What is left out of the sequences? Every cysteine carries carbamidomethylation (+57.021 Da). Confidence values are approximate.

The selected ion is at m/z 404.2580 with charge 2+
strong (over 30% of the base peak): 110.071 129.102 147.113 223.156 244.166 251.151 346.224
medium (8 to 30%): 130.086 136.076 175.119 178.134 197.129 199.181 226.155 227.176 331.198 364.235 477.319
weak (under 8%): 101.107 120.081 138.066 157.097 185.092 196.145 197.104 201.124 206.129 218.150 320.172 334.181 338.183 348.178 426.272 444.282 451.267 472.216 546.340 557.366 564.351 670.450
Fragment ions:
  147.113 y1
  244.166 y2
  331.198 y3
  444.282 y4
  557.366 y5
  670.450 y6
  251.151 b2
  364.235 b3
  477.319 b4
  564.351 b5
  129.102 y1-H2O
  130.086 y1-NH3
  226.155 y2-H2O
  426.272 y4-H2O
  346.224 b3-H2O
  546.340 b5-H2O
  223.156 a2
  157.097 internal SP-CO
  185.092 internal SP
  199.181 internal LI-CO
  201.124 internal LS
  227.176 internal LI
  101.107 Imm-K
  110.071 Imm-H
Ranked matches: {"HLILSPK": 0.99}
PTMs: none
Theoretical neutral mass: 806.5014 Da
Matched intensity: 83%
Protein: Translation initiation factor IF-3 (infC, Q8R5Y3)
Order not fixed by the main ion series: none

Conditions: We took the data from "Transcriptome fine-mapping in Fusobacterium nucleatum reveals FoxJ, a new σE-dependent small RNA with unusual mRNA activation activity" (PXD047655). Species sampled: Fusobacterium nucleatum subsp. nucleatum ATCC 23726. Recorded for this sample: strain: ATCC 23726; material: cells; genome: NZ_CP028109.1. The digesting enzyme was trypsin. Spectra from Orbitrap Fusion, fragmentation method HCD.